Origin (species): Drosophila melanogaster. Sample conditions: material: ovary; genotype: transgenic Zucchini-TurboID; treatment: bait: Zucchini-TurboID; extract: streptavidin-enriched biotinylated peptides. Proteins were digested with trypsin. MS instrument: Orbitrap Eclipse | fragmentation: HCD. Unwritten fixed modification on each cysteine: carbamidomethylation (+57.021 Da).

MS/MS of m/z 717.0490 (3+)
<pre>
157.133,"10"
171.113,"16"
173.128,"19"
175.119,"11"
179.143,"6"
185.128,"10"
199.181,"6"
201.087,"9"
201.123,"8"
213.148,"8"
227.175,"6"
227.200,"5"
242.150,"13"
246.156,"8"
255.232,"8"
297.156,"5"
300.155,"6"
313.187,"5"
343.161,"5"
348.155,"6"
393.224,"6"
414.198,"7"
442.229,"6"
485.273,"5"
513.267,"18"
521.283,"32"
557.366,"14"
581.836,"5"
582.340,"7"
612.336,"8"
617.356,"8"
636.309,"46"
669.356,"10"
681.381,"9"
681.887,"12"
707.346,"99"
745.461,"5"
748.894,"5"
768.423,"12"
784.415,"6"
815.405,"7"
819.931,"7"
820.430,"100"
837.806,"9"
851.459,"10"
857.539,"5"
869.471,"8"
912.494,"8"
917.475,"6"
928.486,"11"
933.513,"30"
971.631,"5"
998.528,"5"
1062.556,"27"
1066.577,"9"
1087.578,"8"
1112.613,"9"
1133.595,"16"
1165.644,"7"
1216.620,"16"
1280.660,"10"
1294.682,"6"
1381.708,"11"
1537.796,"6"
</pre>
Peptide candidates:
1. AVEGGVVGVTFAEIIADQFAR	99%
Modifications: none; Calculated mass: 2148.1215 Da; Precursor error: +1.7 ppm; Share of listed intensity explained: 75%; Bond coverage: 18 of 20; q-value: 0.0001; Organism: Drosophila melanogaster
Ion assignments:
820.430: y_7
707.346: y_6
636.309: y_5
521.283: y_4
933.513: y_8
1062.556: y_9
173.128: int(VT-CO)
513.267: b_6
171.113: b_2
1133.595: y_10
1216.620: b_13
768.423: b_9
175.119: y_1
1381.708: y_12
157.133: int(IA-CO)
1280.660: y_11
851.459: b_10-H2O
669.356: b_8
185.128: int(IA)
201.087: int(AE)
201.123: int(VT)
246.156: y_2
612.336: b_7
869.471: b_10
1087.578: b_12
414.198: b_5
227.175: int(II)
199.181: int(II-CO)
300.155: b_3
1537.796: y_14
393.224: y_3
348.155: int(FAE)
313.187: int(GGVV)
485.273: a_6
998.528: b_11-H2O
343.161: int(VEGG)